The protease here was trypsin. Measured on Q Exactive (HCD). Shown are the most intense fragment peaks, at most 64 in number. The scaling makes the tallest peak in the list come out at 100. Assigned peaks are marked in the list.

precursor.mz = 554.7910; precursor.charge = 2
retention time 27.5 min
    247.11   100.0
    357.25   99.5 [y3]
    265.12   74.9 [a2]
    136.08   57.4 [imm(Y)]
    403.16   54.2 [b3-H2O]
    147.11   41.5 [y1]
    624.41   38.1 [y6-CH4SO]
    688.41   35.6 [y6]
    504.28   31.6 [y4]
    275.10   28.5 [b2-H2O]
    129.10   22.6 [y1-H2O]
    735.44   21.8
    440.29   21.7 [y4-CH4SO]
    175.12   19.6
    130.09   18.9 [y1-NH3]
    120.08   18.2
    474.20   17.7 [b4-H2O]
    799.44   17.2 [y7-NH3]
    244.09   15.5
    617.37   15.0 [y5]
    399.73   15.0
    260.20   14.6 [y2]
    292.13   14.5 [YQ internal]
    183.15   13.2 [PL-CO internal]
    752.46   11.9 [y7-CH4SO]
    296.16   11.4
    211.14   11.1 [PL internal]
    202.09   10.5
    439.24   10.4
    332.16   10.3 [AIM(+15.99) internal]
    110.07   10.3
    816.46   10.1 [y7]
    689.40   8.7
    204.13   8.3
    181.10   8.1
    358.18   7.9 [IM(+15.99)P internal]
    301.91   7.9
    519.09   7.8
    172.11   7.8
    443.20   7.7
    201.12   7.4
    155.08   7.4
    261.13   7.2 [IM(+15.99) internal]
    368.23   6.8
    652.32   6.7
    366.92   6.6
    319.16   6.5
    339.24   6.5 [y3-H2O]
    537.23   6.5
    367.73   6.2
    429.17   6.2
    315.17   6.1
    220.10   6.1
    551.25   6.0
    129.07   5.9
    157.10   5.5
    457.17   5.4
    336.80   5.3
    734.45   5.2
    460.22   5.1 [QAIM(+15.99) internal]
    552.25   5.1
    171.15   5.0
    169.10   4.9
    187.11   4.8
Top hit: EYQAIM(+15.99)PLK
How sure: almost certain, 99%
Mods: oxidation on M6
Molecular formula: C50H81N11O15S
Error: +3.6 ppm
Explained intensity: 62%
Cleavages seen: 7 of 8